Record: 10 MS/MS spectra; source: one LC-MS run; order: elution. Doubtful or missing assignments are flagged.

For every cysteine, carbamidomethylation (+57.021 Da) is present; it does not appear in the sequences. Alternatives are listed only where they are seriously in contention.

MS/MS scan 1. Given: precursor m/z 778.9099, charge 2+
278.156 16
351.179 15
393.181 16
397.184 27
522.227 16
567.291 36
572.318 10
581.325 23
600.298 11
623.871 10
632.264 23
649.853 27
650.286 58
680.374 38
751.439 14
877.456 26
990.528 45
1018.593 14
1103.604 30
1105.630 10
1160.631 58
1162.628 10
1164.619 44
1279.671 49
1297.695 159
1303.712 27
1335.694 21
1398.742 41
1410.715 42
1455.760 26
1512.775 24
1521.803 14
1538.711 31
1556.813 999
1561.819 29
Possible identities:
1. TGTHGLLVKQEDMK: secure, 99%
Modified residues: none
Formula: C66H113N19O22S
Share of listed intensity explained: 86%
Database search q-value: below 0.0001
Assignments: 1556.813 -> precursor | 1297.695 -> y11 | 1160.631 -> y10 | 650.286 -> y5 | 1279.671 -> b12 | 990.528 -> y8 | 1164.619 -> b11 | 1410.715 -> b13 | 1398.742 -> y12 | 680.374 -> b7 | 567.291 -> b6 | 1103.604 -> y9 | 397.184 -> b4 | 877.456 -> y7 | 1455.760 -> y13 | 632.264 -> y5-18 | 393.181 -> y3 | 278.156 -> y2 | 522.227 -> y4 | 572.318 -> y10-17(2+)

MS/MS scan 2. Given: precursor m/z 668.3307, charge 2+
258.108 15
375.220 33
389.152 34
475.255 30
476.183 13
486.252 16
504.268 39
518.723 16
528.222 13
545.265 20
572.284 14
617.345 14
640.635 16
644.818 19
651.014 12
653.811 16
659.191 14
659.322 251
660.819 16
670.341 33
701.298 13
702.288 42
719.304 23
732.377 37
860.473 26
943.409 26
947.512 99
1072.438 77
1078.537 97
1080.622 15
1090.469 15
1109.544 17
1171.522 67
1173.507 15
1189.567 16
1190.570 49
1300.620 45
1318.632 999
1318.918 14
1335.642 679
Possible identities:
1. QEMSKDLEEVK: probable, 90%
Modified residues: none
Formula: C55H94N14O22S
Share of listed intensity explained: 53%
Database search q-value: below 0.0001
Assignments: 1335.642 -> precursor | 659.322 -> precursor-18(2+) | 947.512 -> y8 | 1078.537 -> y9 | 1171.522 -> b10-18 | 1190.570 -> y10-17 | 702.288 -> b6-17 | 504.268 -> y4 | 732.377 -> y6 | 389.152 -> b3 | 375.220 -> y3 | 943.409 -> b8-18 | 860.473 -> y7 | 719.304 -> b6 | 1189.567 -> y10-18 | 486.252 -> y4-18 | 258.108 -> b2 | 1090.469 -> b9 | 617.345 -> y5 | 476.183 -> b4 | 701.298 -> b6-18

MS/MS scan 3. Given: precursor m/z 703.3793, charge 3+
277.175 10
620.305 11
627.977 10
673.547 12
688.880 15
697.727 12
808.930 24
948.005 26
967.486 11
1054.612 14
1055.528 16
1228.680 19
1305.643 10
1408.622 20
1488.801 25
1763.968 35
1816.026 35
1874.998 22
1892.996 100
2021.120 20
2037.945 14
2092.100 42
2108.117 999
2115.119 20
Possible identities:
1. SKEFQLFSSPHGKDLLFK: probable, 90%
Modified residues: none
Formula: C99H150N24O27
Share of listed intensity explained: 84%
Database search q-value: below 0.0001
Assignments: 2108.117 -> precursor | 1892.996 -> y16 | 1763.968 -> y15 | 1488.801 -> y13 | 808.930 -> y14(2+) | 1874.998 -> y16-18 | 2021.120 -> y17 | 1228.680 -> y11 | 1054.612 -> y9 | 967.486 -> b8 | 620.305 -> b5

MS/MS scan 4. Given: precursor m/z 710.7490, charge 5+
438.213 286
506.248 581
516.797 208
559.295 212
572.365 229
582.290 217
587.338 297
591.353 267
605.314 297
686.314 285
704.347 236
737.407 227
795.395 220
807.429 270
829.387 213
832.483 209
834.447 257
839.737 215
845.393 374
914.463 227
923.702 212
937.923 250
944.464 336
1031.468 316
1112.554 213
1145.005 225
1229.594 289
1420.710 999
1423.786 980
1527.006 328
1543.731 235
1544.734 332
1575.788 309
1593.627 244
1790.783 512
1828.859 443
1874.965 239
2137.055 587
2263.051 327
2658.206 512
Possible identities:
1. WERPFEVKDTEEEDFHVDQVTTVKVPMMK: probable, 90%
Modified residues: none
Formula: C158H241N39O50S2
Share of listed intensity explained: 23%
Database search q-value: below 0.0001
Assignments: 506.248 -> y4 | 1790.783 -> b14 | 845.393 -> b6 | 944.464 -> b7 | 605.314 -> y5 | 1874.965 -> y16 | 1145.005 -> b18(2+) | 829.387 -> b13-18(2+) | 832.483 -> y7

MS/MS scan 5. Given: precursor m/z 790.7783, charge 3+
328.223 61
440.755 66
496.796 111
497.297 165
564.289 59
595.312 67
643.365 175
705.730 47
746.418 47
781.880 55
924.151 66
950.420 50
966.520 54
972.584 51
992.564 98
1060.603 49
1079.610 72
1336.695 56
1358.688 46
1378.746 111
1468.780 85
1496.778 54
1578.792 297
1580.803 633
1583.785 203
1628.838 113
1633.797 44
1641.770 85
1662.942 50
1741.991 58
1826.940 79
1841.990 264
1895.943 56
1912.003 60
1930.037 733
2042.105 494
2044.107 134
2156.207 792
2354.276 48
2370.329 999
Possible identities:
1. TLLISTLHRPMDLHVFHALR: probable, 90%
Modified residues: none
Formula: C108H176N32O26S
Share of listed intensity explained: 34%
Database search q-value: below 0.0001
Assignments: 2156.207 -> y18 | 1930.037 -> y16 | 643.365 -> y5 | 1628.838 -> y13 | 1378.746 -> b12 | 496.796 -> y8(2+) | 992.564 -> y8 | 328.223 -> b3 | 1912.003 -> y16-18 | 746.418 -> b13(2+)

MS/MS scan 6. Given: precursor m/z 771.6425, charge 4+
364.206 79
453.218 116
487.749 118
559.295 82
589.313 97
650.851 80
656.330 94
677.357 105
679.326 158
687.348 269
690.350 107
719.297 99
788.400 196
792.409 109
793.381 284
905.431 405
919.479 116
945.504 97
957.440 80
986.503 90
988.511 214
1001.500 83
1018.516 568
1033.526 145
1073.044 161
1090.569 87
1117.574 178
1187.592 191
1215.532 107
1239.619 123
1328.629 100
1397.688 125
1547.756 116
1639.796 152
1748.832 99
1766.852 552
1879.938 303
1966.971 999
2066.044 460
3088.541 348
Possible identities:
1. KACIGFGGNLVSIQNEKEQAFLTYHMK: probable, 90%
Modified residues: only the fixed ones
Formula: C137H215N37O40S2
Share of listed intensity explained: 59%
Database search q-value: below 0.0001
Assignments: 1966.971 -> y16 | 1018.516 -> b10 | 1766.852 -> y14 | 2066.044 -> y17 | 905.431 -> b9 | 1879.938 -> y15 | 1187.592 -> b12-17 | 1117.574 -> b11 | 1073.044 -> b20(2+) | 679.326 -> y5 | 1033.526 -> y17(2+) | 453.218 -> b9(2+) | 792.409 -> y6 | 1748.832 -> y14-18 | 656.330 -> y16(3+) | 559.295 -> b11(2+)

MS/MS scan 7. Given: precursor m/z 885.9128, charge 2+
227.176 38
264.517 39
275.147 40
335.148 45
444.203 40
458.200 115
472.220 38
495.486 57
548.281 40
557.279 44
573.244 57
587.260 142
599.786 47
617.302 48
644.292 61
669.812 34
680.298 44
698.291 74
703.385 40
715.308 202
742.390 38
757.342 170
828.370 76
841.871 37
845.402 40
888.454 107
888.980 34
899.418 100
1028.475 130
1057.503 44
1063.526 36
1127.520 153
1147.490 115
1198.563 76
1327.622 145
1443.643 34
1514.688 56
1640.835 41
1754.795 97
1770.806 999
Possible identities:
1. WAWEAVEALENHCR: probable, 90%
Modified residues: only the fixed ones
Formula: C78H111N23O23S
Share of listed intensity explained: 64%
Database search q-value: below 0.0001
Assignments: 1770.806 -> precursor | 715.308 -> y5 | 757.342 -> y12(2+) | 1127.520 -> y9 | 1327.622 -> y11 | 1028.475 -> y8 | 458.200 -> int(AWEA) | 899.418 -> y7 | 828.370 -> y6 | 1198.563 -> y10 | 644.292 -> b5 | 573.244 -> b4 | 599.786 -> y10(2+) | 335.148 -> y2 | 444.203 -> b3

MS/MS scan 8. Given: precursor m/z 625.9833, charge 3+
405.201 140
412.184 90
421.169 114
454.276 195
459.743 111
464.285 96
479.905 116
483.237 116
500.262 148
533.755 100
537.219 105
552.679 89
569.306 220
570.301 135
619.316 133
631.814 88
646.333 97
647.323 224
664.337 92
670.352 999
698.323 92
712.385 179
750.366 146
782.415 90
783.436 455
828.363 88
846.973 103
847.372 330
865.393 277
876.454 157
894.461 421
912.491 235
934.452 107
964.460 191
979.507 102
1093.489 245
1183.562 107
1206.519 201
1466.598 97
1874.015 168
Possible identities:
1. DLRDFMSVELTDGHIK: probable, 90%
Modified residues: none
Formula: C81H130N22O27S
Share of listed intensity explained: 53%
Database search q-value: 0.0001
Assignments: 670.352 -> y6 | 783.436 -> y7 | 894.461 -> y8-18 | 847.372 -> b7-18 | 865.393 -> b7 | 1093.489 -> b9 | 912.491 -> y8 | 647.323 -> b5 | 569.306 -> y5 | 454.276 -> y4 | 964.460 -> b8

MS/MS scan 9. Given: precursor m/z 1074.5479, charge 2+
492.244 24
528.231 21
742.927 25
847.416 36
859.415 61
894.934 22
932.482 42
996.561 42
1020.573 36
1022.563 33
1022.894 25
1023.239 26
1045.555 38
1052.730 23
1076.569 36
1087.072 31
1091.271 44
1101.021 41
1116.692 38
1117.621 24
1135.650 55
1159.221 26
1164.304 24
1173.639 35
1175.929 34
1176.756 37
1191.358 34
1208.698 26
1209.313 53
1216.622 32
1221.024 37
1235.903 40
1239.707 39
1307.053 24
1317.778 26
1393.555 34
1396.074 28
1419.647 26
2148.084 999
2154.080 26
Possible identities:
1. FLVHDSFWALPEQFLGNK: uncertain, 60%
Assignments: 2148.084 -> precursor | 859.415 -> b14(2+) | 932.482 -> y8 | 1045.555 -> y9 | 1216.622 -> b10 | 894.934 -> y15(2+)

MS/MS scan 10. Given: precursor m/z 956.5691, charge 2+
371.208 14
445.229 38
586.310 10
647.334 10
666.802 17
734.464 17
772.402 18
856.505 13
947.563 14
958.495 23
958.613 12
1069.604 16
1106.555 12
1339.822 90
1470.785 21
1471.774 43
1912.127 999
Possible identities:
1. TTIEKPVWLGFLGPIIK: uncertain, 60%
Assignments: 1912.127 -> precursor | 1339.822 -> y12 | 445.229 -> b4 | 734.464 -> y13(2+) | 947.563 -> precursor-18(2+)

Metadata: The sample is from Homo sapiens. The enzyme used for digestion was trypsin. Which instrument? maXis.